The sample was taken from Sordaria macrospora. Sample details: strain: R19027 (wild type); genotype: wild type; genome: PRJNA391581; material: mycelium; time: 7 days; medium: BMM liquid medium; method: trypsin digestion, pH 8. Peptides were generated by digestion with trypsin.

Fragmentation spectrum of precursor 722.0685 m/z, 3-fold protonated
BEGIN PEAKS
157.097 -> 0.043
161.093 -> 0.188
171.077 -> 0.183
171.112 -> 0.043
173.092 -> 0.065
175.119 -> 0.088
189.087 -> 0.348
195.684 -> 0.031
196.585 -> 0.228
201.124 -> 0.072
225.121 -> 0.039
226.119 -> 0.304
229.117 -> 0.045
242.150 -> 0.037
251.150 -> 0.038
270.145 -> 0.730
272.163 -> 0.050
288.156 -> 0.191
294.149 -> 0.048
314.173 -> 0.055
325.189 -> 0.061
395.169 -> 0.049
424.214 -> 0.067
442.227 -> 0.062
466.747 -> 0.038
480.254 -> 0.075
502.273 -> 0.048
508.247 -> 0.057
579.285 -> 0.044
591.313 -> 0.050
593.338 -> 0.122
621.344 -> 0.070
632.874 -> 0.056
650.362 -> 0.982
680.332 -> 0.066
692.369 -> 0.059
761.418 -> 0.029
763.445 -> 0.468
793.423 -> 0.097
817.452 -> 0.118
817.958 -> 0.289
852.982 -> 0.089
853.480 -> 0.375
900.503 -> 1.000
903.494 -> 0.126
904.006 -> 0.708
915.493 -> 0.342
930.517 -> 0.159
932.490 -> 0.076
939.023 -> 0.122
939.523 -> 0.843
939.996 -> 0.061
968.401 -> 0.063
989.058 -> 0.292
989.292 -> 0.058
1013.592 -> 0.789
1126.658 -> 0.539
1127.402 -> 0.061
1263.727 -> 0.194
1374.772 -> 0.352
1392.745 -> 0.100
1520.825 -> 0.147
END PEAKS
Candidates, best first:
1. STVATALEQHLLHIGLAAYR, probability 0.99
PTMs: none | Share of listed intensity explained: 62% | Source protein: Adenylyl-sulfate kinase (SMACR_08456, A0A8S8ZC33) | Taxon: Sordaria macrospora
Assigned peaks: [(175.119, "y1"), (480.254, "y4"), (593.338, "y5"), (650.362, "y6"), (763.445, "y7"), (900.503, "y8"), (1013.592, "y9"), (1126.658, "y10"), (1263.727, "y11"), (1520.825, "y13"), (817.452, "y14++"), (852.982, "y15++"), (903.494, "y16++"), (939.023, "y17++"), (189.087, "b2"), (288.156, "b3"), (1374.772, "y12-NH3"), (930.517, "y17-NH3++"), (171.077, "b2-H2O"), (270.145, "b3-H2O"), (442.227, "b5-H2O"), (692.369, "b13-H2O++"), (161.093, "a2"), (171.112, "int(VA)"), (173.092, "int(AT)"), (201.124, "int(TV)"), (242.150, "int(GLA)"), (251.150, "int(HL)"), (314.173, "int(ALE)"), (395.169, "int(EQH)"), (508.247, "int(LEQH)")]